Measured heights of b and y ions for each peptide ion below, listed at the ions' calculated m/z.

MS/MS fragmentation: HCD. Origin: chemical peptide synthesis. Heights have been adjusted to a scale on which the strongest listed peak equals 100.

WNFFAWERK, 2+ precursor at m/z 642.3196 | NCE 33
147.1128[5] y1 | 301.1295[82] b2 | 303.2139[22] y2 | 345.1901[2] y5++ | 418.7243[5] y6++
432.2565[14] y3 | 448.1979[23] b3 | 492.2585[16] y7++ | 549.2800[18] y8++ | 618.3358[37] y4
666.3035[2] b5 | 689.3729[79] y5 | 836.4413[82] y6 | 983.5098[100] y7 | 1097.5527[46] y8
1137.5265[4] b8

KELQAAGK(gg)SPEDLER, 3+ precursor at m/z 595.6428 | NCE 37
175.1190[19] y1 | 258.1448[4] b2 | 304.1616[4] y2 | 371.2289[3] b3 | 379.6876[25] y6++
417.2456[29] y3 | 423.2036[2] y7++ | 499.2875[4] b4 | 532.2725[30] y4 | 570.3246[8] b5
641.3617[9] b6 | 661.3151[26] y5 | 698.3832[9] b7 | 758.3679[100] y6 | 845.4000[50] y7
940.5211[1] b8 | 1027.5531[2] b9 | 1087.5378[3] y8 | 1144.5593[4] y9 | 1215.5964[2] y10
1286.6335[2] y11

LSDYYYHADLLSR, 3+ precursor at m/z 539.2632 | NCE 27
175.1190[1] y1 | 201.1234[14] b2 | 262.1510[1] y2 | 316.1503[2] b3 | 375.2350[2] y3
406.2247[9] y7++ | 487.7563[9] y8++ | 488.3191[4] y4 | 569.2880[15] y9++ | 603.3461[5] y5
650.8196[25] y10++ | 674.3832[13] y6 | 708.3331[60] y11++ | 751.8492[100] y12++ | 811.4421[15] y7
974.5054[9] y8 | 1137.5687[2] y9

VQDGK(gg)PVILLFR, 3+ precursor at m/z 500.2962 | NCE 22
175.1190[3] y1 | 228.1343[55] b2 | 274.6814[7] y4++ | 321.6639[15] b5++ | 322.1874[15] y2
331.2234[9] y5++ | 370.1903[8] b6++ | 419.7245[36] b7++ | 429.2840[41] y7++ | 435.2714[45] y3
476.2665[29] b8++ | 532.8086[14] b9++ | 548.3555[89] y4 | 550.3530[5] y8++ | 578.8637[4] y9++
589.3506[5] b10++ | 636.3771[100] y10++ | 642.3206[21] b5 | 661.4396[60] y5 | 700.4064[10] y11++
760.5080[7] y6 | 838.4418[18] b7 | 857.5607[48] y7 | 951.5258[8] b8 | 1064.6099[2] b9

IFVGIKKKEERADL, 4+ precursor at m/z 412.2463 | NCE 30
132.1019[4] y1 | 261.1598[2] b2 | 429.5858[8] y11+++ | 430.7273[2] y7++ | 462.6086[18] y12+++
474.2671[5] y4 | 494.7747[4] y8++ | 511.6313[26] y13+++ | 558.8222[14] y9++ | 603.3097[4] y5
615.3643[4] y10++ | 643.8750[100] y11++ | 693.4092[19] y12++ | 732.3522[6] y6 | 860.4472[9] y7
988.5422[6] y8

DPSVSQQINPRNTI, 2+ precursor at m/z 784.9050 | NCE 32
213.0870[30] b2 | 233.1496[3] y2 | 300.1190[76] b3 | 399.1874[13] b4 | 486.2195[16] b5
600.3464[100] y5 | 614.2780[9] b6 | 714.3893[61] y6 | 727.3915[3] y13++ | 742.3366[13] b7
827.4734[37] y7 | 855.4207[7] b8 | 955.5320[27] y8 | 969.4636[3] b9 | 1083.5906[19] y9
1170.6226[85] y10 | 1269.6909[10] y11 | 1356.7230[6] y12

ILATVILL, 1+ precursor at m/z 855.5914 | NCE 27
227.1754[29] b2 | 245.1860[9] y2 | 298.2125[14] b3 | 358.2700[4] y3 | 399.2602[20] b4
498.3286[100] b5 | 611.4127[60] b6 | 724.4968[13] b7

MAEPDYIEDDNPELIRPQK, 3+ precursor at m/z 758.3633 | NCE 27
203.0849[39] b2 | 332.1275[23] b3 | 372.2242[5] y3 | 490.7980[8] y8++ | 528.3253[8] y4
547.8195[3] y9++ | 605.3329[3] y10++ | 641.4093[5] y5 | 662.8464[5] y11++ | 707.2705[2] b6
727.3677[25] y12++ | 754.4934[4] y6 | 783.9097[18] y13++ | 820.3546[1] b7 | 865.4414[14] y14++
883.5359[2] y7 | 922.9549[9] y15++ | 971.4813[100] y16++ | 980.5887[9] y8 | 1036.0026[9] y17++
1071.5211[11] y18++ | 1094.6317[4] y9 | 1209.6586[2] y10 | 1324.6855[2] y11 | 1453.7281[3] y12

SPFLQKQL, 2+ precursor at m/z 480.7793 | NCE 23
132.1019[27] y1 | 185.0921[50] b2 | 260.1605[20] y2 | 332.1605[52] b3 | 351.2027[2] b6++
388.2554[29] y3 | 388.7369[43] y6++ | 415.2320[48] b7++ | 437.2633[100] y7++ | 445.2445[29] b4
516.3140[59] y4 | 573.3031[27] b5 | 629.3981[51] y5 | 701.3981[46] b6 | 776.4665[65] y6
829.4567[31] b7 | 873.5193[3] y7

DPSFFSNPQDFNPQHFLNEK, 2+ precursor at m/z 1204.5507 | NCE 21
390.1983[5] y3 | 503.2824[4] y4 | 594.2559[4] b5 | 650.3508[5] y5 | 681.2878[4] b6
787.4097[4] y6 | 795.3308[12] b7 | 807.3890[2] y13++ | 907.9265[3] y15++ | 981.4607[4] y16++
1012.5211[12] y8 | 1020.4421[3] b9 | 1054.9949[4] y17++ | 1098.5109[17] y18++ | 1126.5640[5] y9
1131.4979[5] b19++ | 1135.4691[9] b10 | 1147.0372[100] y19++ | 1273.6324[11] y10 | 1396.5804[4] b12
1613.7706[13] y13 | 1727.8136[3] y14 | 1905.8191[3] b16

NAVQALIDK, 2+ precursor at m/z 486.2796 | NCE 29
147.1128[34] y1 | 186.0873[87] b2 | 262.1397[35] y2 | 285.1557[51] b3 | 344.2054[3] y6++
375.2238[32] y3 | 393.7396[9] y7++ | 488.3079[28] y4 | 559.3450[59] y5 | 687.4036[93] y6
786.4720[100] y7 | 857.5091[10] y8

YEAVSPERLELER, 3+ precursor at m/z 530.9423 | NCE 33
175.1190[7] y1 | 293.1132[17] b2 | 364.1503[6] b3 | 408.2403[3] y6++ | 417.2456[2] y3
521.2880[7] y8++ | 564.8040[23] y9++ | 614.3383[20] y10++ | 649.8568[100] y11++ | 714.3781[30] y12++

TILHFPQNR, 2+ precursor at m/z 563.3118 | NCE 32
175.1190[9] y1 | 215.1390[34] b2 | 289.1619[2] y2 | 328.2231[3] b3 | 399.7039[47] y6++
417.2205[2] y3 | 456.2459[24] y7++ | 465.2820[17] b4 | 512.7880[3] y8++ | 514.2732[100] y4
612.3504[8] b5 | 661.3416[95] y5 | 798.4006[60] y6 | 911.4846[37] y7

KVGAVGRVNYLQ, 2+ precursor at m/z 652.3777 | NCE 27
147.0764[55] y1 | 228.1707[18] b2 | 260.1605[18] y2 | 455.2976[9] b5 | 522.8011[36] b10++
579.3431[100] b11++ | 849.4577[18] y7 | 948.5261[18] y8 | 1044.5948[9] b10 | 1076.5847[82] y10
1157.6790[18] b11 | 1175.6531[27] y11